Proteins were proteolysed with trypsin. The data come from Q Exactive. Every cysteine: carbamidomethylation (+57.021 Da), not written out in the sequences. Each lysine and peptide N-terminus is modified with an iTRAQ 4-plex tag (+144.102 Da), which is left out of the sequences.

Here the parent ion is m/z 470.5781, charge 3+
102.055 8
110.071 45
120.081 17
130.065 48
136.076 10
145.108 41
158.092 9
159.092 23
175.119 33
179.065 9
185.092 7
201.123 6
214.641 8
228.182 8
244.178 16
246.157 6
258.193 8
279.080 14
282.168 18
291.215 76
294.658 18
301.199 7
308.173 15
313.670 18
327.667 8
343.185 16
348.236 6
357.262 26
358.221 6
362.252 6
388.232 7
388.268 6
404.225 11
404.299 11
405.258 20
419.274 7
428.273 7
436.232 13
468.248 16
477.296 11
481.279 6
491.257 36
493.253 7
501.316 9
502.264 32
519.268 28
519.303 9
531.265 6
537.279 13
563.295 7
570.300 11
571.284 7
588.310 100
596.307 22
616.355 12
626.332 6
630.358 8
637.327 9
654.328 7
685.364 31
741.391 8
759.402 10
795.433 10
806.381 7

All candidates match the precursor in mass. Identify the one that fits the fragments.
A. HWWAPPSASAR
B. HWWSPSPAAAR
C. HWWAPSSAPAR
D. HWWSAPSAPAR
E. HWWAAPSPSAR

A, HWWAPPSASAR.

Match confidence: secure, 99%
Matched peaks:
175.119  y1
246.157  y2
404.225  y4
491.257  y5
588.310  y6
294.658  y6 2+
685.364  y7
343.185  y7 2+
282.168  b1
468.248  b2
654.328  b3
327.667  b3 2+
158.092  y1-NH3
570.300  y6-H2O
571.284  y6-NH3
626.332  a3
110.071  immonium H
159.092  immonium W
145.108  tag ion